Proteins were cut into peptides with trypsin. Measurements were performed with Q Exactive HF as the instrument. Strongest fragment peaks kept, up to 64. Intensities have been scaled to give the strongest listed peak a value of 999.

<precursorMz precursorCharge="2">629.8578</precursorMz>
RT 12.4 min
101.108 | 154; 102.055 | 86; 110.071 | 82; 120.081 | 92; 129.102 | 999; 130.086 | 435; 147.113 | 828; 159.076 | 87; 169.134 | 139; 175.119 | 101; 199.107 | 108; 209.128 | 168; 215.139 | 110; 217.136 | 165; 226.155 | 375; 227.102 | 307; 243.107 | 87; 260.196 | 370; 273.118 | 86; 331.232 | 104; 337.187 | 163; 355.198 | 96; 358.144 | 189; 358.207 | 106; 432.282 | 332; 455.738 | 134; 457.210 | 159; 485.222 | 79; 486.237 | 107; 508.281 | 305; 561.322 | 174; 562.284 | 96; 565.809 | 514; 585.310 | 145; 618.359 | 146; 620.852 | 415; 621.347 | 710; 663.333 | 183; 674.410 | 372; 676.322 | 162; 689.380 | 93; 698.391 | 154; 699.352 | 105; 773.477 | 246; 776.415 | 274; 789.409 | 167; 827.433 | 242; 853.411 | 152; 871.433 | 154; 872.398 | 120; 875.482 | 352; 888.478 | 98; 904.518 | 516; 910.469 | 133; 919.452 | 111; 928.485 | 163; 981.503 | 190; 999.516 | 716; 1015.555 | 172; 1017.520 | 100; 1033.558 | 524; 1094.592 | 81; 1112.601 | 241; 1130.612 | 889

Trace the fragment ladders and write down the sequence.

The precursor ion (m/z 629.8578, charge 2+) has a neutral mass of 1257.701 Da.

y fragments, read from the C-terminus, starting with one water and one proton (19.018):
y1 147.113: +128.095 = K
y2 260.196: +113.083 = L/I
y3 331.232: +71.036 = A
y4 432.282: +101.050 = T
y5 561.322: +129.040 = E
y6 674.410: +113.088 = L/I
y7 773.477: +99.067 = V
y8 904.518: +131.041 = M
y9 1033.558: +129.040 = E
y10 1130.612: +97.054 = P
Subtracting the last y ion from MH+: 128.10 = K

The b ladder begins at 1.007 (a proton) and is read from the N-terminus:
b2 226.155: +225.148 = possibly K + P (order not shown)
b3 355.198: +129.043 = E
b4 486.237: +131.039 = M
b5 585.310: +99.073 = V
b6 698.391: +113.081 = L/I
b7 827.433: +129.042 = E
b8 928.485: +101.052 = T
b9 999.516: +71.031 = A
b10 1112.601: +113.085 = L/I
How far from the last b ion to MH+ minus water? 128.10 = K

The sequence assigned to this spectrum is KPEMVLETAIK, and its computed mass is 1257.700 Da. The ladders do not distinguish L from I.

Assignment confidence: 0.99
Assigned peaks: 101.108 a1, 102.055 E immonium, 129.102 y1-18, 130.086 y1-17, 147.113 y1, 199.107 internal-PE-28, 209.128 b2-17, 226.155 b2, 227.102 internal-PE, 260.196 y2, 331.232 y3, 337.187 b3-18, 355.198 b3, 358.144 internal-PEM, 432.282 y4, 455.738 b8-18^2+, 457.210 internal-PEMV, 486.237 b4, 508.281 y9-18^2+, 561.322 y5, 565.809 y10^2+, 585.310 b5, 620.852 precursor-18^2+, 621.347 precursor-17^2+, 674.410 y6, 698.391 b6, 773.477 y7, 827.433 b7, 904.518 y8, 910.469 b8-18, 928.485 b8, 981.503 b9-18, 999.516 b9, 1015.555 y9-18, 1033.558 y9, 1094.592 b10-18, 1112.601 b10, 1130.612 y10